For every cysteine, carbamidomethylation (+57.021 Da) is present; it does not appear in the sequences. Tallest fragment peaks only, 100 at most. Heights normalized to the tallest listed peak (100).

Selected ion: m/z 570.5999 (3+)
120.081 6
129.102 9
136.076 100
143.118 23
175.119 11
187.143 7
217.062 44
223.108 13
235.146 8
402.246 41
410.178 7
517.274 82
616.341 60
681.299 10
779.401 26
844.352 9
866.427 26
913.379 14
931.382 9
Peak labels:
y(1) +R: 175.119
y(3) +LN: 402.246
y(4) +D: 517.274
y(5) +V: 616.341
y(6) +Y: 779.401
y(7) +S: 866.427
b(4): 410.178
b(7) +VDG: 681.299
b(8) +Y: 844.352
b(9) +S: 931.382
b(9)-H2O: 913.379
immonium Y: 136.076
Proposed sequence: NTHGVDGYSYVDLNR - near certain
Calculated monoisotopic mass: 1708.7805 Da
Mass error: -1.5 ppm
Cleavages seen: 8 of 14
Protein: Aspartyl/glutamyl-tRNA(Asn/Gln) amidotransferase subunit B (gatB, A0AAX1K3D7)
Neutral mass: 1708.778 Da

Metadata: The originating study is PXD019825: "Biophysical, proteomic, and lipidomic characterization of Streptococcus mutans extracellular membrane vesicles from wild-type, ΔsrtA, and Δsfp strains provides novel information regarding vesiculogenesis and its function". Sampled organism(s): Streptococcus mutans serotype C. Sample details: material: cytoplasmic membrane; medium: Terleckyj defined medium; genotype: sfp deletion. Digestion protease: trypsin. Instrument used: Q Exactive HF.